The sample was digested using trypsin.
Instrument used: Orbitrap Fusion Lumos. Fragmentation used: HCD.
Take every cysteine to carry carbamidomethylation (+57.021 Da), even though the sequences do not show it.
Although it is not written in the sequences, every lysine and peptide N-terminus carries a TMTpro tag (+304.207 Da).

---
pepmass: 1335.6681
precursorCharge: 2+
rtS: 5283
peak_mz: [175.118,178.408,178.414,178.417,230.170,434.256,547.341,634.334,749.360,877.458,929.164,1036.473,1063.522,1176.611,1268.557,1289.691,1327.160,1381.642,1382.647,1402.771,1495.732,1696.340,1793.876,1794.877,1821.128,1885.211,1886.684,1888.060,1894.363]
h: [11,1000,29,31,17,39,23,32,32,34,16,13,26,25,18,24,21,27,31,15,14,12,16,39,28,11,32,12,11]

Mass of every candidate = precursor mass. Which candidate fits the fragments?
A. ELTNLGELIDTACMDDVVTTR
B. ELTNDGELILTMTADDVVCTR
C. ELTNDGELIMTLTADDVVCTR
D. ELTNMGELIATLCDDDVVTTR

B, sequence ELTNDGELILTMTADDVVCTR.

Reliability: 0.99
Assigned peaks:
175.118 y1
634.334 y5
749.360 y6
1036.473 y9
1268.557 y11
1381.642 y12
1793.876 y16
434.256 b1
547.341 b2
877.458 b5
1063.522 b7
1176.611 b8
1289.691 b9
1402.771 b10
1327.160 precursor-NH3^2
1382.647 y12 isotope